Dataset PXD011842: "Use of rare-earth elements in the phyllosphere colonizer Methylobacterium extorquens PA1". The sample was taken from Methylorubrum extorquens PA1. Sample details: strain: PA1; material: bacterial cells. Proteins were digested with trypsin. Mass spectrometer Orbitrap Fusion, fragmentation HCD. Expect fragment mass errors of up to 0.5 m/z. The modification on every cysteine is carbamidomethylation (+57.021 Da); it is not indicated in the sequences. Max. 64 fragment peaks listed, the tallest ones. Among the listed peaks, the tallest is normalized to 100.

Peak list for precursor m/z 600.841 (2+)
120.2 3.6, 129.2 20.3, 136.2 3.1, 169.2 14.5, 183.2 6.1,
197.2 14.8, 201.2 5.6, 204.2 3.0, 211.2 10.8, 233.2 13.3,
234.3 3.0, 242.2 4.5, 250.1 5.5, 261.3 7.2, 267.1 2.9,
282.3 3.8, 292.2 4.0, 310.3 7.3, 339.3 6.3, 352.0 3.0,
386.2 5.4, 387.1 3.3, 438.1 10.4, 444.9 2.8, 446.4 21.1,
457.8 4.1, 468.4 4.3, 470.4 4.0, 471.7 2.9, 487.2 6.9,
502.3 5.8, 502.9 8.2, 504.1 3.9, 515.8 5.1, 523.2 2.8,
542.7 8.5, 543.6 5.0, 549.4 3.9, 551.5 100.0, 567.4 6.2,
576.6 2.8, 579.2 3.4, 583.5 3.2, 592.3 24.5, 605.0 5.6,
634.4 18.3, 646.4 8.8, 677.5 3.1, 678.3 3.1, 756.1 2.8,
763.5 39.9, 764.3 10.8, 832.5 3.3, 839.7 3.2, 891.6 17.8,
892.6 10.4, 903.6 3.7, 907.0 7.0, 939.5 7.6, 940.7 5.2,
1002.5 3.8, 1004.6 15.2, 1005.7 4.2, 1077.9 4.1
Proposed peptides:
1. VPLKEFTGPGR, 0.99
Mods: none; Protein: 30S ribosomal protein S1 (rpsA, A0A1S1P200); Measured neutral mass: 1199.667 Da; Residues whose order the peaks leave open: G8-R11
Identified fragments:
120.2 3.6 <imm(F)>, 129.2 20.3 <none>, 136.2 3.1 <none>, 169.2 14.5 <a2>, 183.2 6.1 <none>,
197.2 14.8 <b2>, 201.2 5.6 <none>, 204.2 3.0 <none>, 211.2 10.8 <none>, 233.2 13.3 <none>,
234.3 3.0 <none>, 242.2 4.5 <none>, 250.1 5.5 <none>, 261.3 7.2 <none>, 267.1 2.9 <none>,
282.3 3.8 <a3>, 292.2 4.0 <b3-H2O>, 310.3 7.3 <b3>, 339.3 6.3 <none>, 352.0 3.0 <none>,
386.2 5.4 <y4>, 387.1 3.3 <none>, 438.1 10.4 <none>, 444.9 2.8 <none>, 446.4 21.1 <y8++>,
457.8 4.1 <none>, 468.4 4.3 <none>, 470.4 4.0 <y5-NH3>, 471.7 2.9 <none>, 487.2 6.9 <y5>,
502.3 5.8 <none>, 502.9 8.2 <y9++>, 504.1 3.9 <none>, 515.8 5.1 <none>, 523.2 2.8 <none>,
542.7 8.5 <none>, 543.6 5.0 <none>, 549.4 3.9 <b5-H2O>, 551.5 100.0 <y10++>, 567.4 6.2 <b5>,
576.6 2.8 <none>, 579.2 3.4 <none>, 583.5 3.2 <none>, 592.3 24.5 <none>, 605.0 5.6 <none>,
634.4 18.3 <y6>, 646.4 8.8 <none>, 677.5 3.1 <none>, 678.3 3.1 <none>, 756.1 2.8 <none>,
763.5 39.9 <y7>, 764.3 10.8 <y7 M+1>, 832.5 3.3 <none>, 839.7 3.2 <none>, 891.6 17.8 <y8>,
892.6 10.4 <y8 M+1>, 903.6 3.7 <none>, 907.0 7.0 <none>, 939.5 7.6 <none>, 940.7 5.2 <none>,
1002.5 3.8 <none>, 1004.6 15.2 <y9>, 1005.7 4.2 <y9 M+1>, 1077.9 4.1 <none>